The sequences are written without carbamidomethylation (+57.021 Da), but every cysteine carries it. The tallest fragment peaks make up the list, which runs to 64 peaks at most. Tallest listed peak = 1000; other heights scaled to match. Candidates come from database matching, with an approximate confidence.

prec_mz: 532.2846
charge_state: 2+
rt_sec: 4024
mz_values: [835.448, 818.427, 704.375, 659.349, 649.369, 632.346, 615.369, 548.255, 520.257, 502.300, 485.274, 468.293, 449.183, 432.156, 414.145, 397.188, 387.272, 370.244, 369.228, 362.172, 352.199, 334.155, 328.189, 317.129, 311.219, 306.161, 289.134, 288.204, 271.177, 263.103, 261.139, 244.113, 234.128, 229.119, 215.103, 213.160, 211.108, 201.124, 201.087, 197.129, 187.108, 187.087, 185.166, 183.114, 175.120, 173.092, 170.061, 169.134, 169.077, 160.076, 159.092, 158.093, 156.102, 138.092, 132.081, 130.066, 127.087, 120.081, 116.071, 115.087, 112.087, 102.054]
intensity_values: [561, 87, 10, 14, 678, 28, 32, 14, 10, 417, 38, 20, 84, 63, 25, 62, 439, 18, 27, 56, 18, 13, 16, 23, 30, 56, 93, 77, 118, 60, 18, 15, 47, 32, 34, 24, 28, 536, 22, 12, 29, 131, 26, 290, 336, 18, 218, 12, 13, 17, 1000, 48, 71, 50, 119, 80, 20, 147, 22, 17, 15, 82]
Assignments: a(1) at 102.054, R-NH3 immonium at 112.087, F immonium at 120.081, y(1)-NH3 at 158.093, W immonium at 159.092, y(1) at 175.120, internal-VL-CO at 185.166, internal-DV-CO at 187.108, a(2) at 201.124, b(2)-H2O at 211.108, internal-VL at 213.160, internal-DV at 215.103, b(2) at 229.119, internal-FD at 263.103, y(2)-NH3 at 271.177, y(2) at 288.204, internal-WF-CO at 306.161, internal-DVL at 328.189, internal-WF at 334.155, internal-FDV at 362.172, y(3)-NH3 at 370.244, y(3) at 387.272, b(3)-H2O at 397.188, internal-WFD at 449.183, y(4)-NH3 at 485.274, y(4) at 502.300, internal-VWFD at 548.255, y(5)-NH3 at 632.346, y(5) at 649.369, y(6)-NH3 at 818.427, y(6) at 835.448
Shortlist:
1) EVWFDVLR, 0.99
Chemical formula: C51H74N12O13
Explained intensity: 77%
Bond coverage: 6 of 7
Precursor neutral mass: 1062.555 Da
Order not shown by the fragments: E1-V2

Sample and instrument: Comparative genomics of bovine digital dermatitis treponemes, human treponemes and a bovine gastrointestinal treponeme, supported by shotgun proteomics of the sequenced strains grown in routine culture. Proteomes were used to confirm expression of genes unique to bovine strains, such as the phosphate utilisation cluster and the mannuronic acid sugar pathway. The sample: material: cell pellet. Protein digestion was performed with trypsin. The experiment used Q Exactive as its mass spectrometer.